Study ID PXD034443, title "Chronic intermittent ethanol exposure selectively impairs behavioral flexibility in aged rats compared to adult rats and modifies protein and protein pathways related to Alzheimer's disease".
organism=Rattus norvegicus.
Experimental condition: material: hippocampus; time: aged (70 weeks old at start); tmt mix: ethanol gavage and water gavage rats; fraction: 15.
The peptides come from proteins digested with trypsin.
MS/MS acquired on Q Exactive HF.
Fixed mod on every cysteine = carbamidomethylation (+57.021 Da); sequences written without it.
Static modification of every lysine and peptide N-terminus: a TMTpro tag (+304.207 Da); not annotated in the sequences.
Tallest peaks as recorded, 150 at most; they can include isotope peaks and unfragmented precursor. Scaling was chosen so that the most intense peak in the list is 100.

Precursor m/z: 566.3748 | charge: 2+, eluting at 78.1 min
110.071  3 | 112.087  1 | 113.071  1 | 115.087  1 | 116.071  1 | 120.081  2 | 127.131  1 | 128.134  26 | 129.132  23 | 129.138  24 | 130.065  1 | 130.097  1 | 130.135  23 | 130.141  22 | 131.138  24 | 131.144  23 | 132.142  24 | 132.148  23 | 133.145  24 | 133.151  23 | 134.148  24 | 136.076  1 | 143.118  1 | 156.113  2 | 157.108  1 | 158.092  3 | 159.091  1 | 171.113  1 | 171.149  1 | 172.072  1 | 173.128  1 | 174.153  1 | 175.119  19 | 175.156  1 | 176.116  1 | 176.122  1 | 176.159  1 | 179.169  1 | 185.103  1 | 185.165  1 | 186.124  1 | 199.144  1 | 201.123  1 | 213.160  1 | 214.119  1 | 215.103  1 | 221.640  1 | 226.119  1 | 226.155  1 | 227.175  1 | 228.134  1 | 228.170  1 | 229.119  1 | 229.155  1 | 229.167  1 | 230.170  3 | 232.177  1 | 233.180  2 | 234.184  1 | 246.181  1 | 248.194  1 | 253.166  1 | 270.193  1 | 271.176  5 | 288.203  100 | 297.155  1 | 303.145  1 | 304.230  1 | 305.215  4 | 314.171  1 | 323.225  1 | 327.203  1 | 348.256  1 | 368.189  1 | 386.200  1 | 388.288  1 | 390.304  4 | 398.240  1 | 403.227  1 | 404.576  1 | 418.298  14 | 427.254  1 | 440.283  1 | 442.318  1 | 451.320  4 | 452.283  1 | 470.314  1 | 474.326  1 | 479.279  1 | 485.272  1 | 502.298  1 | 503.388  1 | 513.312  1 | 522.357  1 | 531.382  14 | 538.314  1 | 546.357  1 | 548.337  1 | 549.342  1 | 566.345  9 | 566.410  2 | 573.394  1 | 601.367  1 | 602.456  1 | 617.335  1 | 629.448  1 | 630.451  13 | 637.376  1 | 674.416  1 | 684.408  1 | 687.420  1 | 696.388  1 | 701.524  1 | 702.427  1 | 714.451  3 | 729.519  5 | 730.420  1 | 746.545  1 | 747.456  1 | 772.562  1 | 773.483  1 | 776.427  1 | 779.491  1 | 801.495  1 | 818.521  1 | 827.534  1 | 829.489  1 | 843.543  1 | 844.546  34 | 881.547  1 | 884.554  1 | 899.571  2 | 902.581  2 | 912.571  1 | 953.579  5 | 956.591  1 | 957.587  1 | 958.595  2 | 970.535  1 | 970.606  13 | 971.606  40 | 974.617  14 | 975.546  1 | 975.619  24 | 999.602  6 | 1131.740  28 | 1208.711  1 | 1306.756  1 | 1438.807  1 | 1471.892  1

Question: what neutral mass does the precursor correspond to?
Subtract 1.00728 from the m/z and multiply the result by 2: 1130.735 Da.

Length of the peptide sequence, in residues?
The peptide is 7 residues long.

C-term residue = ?
R = arginine.

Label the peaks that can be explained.
175.119: y1, 288.203: y2, 403.227: y3, 502.298: y4, 601.367: y5, 714.451: y6, 418.298: b1, 531.382: b2, 630.451: b3, 729.519: b4, 844.546: b5, 157.108: y1-H2O, 158.092: y1-NH3, 270.193: y2-H2O, 271.176: y2-NH3, 386.200: y3-NH3, 485.272: y4-NH3, 390.304: a1, 503.388: a2, 602.456: a3, 701.524: a4, 1131.740: p, 171.149: internal VV-CO, 185.165: internal LV-CO, 199.144: internal VV, 201.123: internal DI-CO, 213.160: internal LV, 215.103: internal VD, 229.119: internal DI, 314.171: internal VVD, 427.254: internal LVVD, 112.087: immonium R-NH3, 305.215: cleaved tag, 127.131: reporter ion, 128.134: reporter ion, 129.132: reporter ion, 129.138: reporter ion, 130.135: reporter ion, 130.141: reporter ion, 131.138: reporter ion, 131.144: reporter ion, 132.142: reporter ion, 132.148: reporter ion, 133.145: reporter ion, 133.151: reporter ion, 134.148: reporter ion, 176.122: y1 M+1

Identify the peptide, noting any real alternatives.
LLVVDIR, probability 99%

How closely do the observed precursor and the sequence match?
m/z (calc) = 566.3747; error = +0.2 ppm.